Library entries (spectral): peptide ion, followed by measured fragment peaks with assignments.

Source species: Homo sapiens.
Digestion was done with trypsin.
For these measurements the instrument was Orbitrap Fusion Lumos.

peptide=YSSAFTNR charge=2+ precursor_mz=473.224
<pre>
	102.055 ... 24
	104.053 ... 21
	110.071 ... 37
	119.049 ... 23
	120.081 ... 70 "immonium F"
	129.102 ... 128
	131.081 ... 38 "internal-SA-CO"
	136.075 ... 1000 "immonium Y"
	146.063 ... 18
	147.113 ... 31
	158.092 ... 23 "y1-NH3+"
	159.076 ... 20 "internal-SA"
	159.113 ... 94
	173.128 ... 29
	175.087 ... 21
	175.119 ... 120 "y1+"
	178.086 ... 111
	186.124 ... 20
	187.108 ... 34
	201.123 ... 38
	205.097 ... 29
	216.064 ... 19
	223.107 ... 429 "a2+"
	233.092 ... 101 "b2-H2O+"
	249.160 ... 48
	251.103 ... 140 "b2+"
	269.142 ... 32 "y4++"
	272.134 ... 34 "y2-NH3+"
	275.172 ... 20
	288.135 ... 28
	289.161 ... 34 "y2+"
	302.113 ... 24
	320.124 ... 111 "b3-H2O+"
	339.172 ... 61 "y6-H2O++"
	360.123 ... 20
	373.185 ... 30 "y3-NH3+"
	390.209 ... 196 "y3+"
	391.161 ... 19 "b4-H2O+"
	420.210 ... 26
	486.241 ... 42
	500.283 ... 65
	520.255 ... 18 "y4-NH3+"
	537.278 ... 367 "y4+"
	571.264 ... 29
	575.291 ... 25
	608.314 ... 218 "y5+"
	632.311 ... 82
	642.331 ... 48
	647.298 ... 59
	677.339 ... 28 "y6-H2O+"
	678.332 ... 52
	695.346 ... 818 "y6+"
	702.350 ... 49
	704.346 ... 29
	719.381 ... 61
	745.391 ... 63
	746.364 ... 60
	760.385 ... 70
	764.366 ... 54 "y7-H2O+"
	771.372 ... 27
	782.377 ... 574 "y7+"
	792.361 ... 40
	817.420 ... 26
	832.423 ... 78
</pre>
Probability: 0.99